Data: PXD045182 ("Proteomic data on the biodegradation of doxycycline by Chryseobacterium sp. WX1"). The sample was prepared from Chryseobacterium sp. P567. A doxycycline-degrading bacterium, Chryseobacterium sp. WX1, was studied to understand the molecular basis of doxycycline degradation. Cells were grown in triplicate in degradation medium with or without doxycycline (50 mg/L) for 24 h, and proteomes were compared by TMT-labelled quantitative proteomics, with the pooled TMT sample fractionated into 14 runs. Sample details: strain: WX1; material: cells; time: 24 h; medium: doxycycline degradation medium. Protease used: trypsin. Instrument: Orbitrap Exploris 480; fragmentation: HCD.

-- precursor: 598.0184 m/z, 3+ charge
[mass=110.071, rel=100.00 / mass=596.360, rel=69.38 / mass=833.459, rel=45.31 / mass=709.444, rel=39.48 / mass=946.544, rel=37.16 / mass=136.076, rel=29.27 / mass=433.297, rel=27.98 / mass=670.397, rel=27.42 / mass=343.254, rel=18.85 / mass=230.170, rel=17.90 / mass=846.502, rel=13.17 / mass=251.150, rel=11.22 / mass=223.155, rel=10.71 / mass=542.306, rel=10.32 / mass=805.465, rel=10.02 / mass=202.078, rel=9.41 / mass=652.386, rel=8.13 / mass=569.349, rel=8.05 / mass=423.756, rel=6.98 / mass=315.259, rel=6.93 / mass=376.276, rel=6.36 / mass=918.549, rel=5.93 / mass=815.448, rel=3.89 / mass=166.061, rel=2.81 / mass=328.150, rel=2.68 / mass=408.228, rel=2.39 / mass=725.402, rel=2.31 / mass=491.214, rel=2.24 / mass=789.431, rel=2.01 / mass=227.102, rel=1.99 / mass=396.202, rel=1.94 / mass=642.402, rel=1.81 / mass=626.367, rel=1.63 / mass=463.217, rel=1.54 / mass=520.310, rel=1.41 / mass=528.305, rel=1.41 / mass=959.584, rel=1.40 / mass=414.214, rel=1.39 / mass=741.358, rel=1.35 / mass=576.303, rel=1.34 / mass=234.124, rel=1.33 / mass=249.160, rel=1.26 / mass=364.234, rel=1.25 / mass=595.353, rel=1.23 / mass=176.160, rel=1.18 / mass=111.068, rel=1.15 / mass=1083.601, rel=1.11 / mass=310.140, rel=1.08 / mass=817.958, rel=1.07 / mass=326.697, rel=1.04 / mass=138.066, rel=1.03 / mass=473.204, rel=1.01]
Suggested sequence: [+229.1629]-LPETYIHLYGK[+229.1629] (99%)
Calculated mass: 1791.0337 Da
Share of listed intensity explained: 94%
Cleavages seen: 9 of 10
From protein: N5-carboxyaminoimidazole ribonucleotide synthase (purK, A0AAD0YS63)
Location: 322-332
Neutral mass: 1791.033 Da
Stretches of unproven order: P2-E3
Peak labels:
[mass=110.071, rel=100.00, ion=Imm-H / mass=596.360, rel=69.38, ion=y3 / mass=833.459, rel=45.31, ion=b5 / mass=709.444, rel=39.48, ion=y4 / mass=946.544, rel=37.16, ion=b6 / mass=136.076, rel=29.27, ion=Imm-Y / mass=433.297, rel=27.98, ion=y2 / mass=670.397, rel=27.42, ion=b4 / mass=343.254, rel=18.85, ion=b1 / mass=230.170, rel=17.90, ion=whole tag / mass=846.502, rel=13.17, ion=y5 / mass=251.150, rel=11.22, ion=int(IH) / mass=223.155, rel=10.71, ion=int(IH-CO) / mass=542.306, rel=10.32, ion=b7^2 / mass=805.465, rel=10.02, ion=a5 / mass=202.078, rel=9.41, ion=none / mass=652.386, rel=8.13, ion=b4-H2O / mass=569.349, rel=8.05, ion=b3 / mass=423.756, rel=6.98, ion=y5^2 / mass=315.259, rel=6.93, ion=a1 / mass=376.276, rel=6.36, ion=y1 / mass=918.549, rel=5.93, ion=a6 / mass=815.448, rel=3.89, ion=b5-H2O / mass=166.061, rel=2.81, ion=none / mass=328.150, rel=2.68, ion=int(PET) / mass=408.228, rel=2.39, ion=none / mass=725.402, rel=2.31, ion=y10^2 / mass=491.214, rel=2.24, ion=int(PETY) / mass=789.431, rel=2.01, ion=none / mass=227.102, rel=1.99, ion=int(PE) / mass=396.202, rel=1.94, ion=none / mass=642.402, rel=1.81, ion=a4 / mass=626.367, rel=1.63, ion=none / mass=463.217, rel=1.54, ion=none / mass=520.310, rel=1.41, ion=none / mass=528.305, rel=1.41, ion=none / mass=959.584, rel=1.40, ion=y6 / mass=414.214, rel=1.39, ion=int(YIH) / mass=741.358, rel=1.35, ion=int(PETYIH) / mass=576.303, rel=1.34, ion=none / mass=234.124, rel=1.33, ion=none / mass=249.160, rel=1.26, ion=none / mass=364.234, rel=1.25, ion=int(IHL) / mass=595.353, rel=1.23, ion=none / mass=176.160, rel=1.18, ion=none / mass=111.068, rel=1.15, ion=none / mass=1083.601, rel=1.11, ion=b7 / mass=310.140, rel=1.08, ion=int(PET-H2O) / mass=817.958, rel=1.07, ion=none / mass=326.697, rel=1.04, ion=none / mass=138.066, rel=1.03, ion=none / mass=473.204, rel=1.01, ion=none]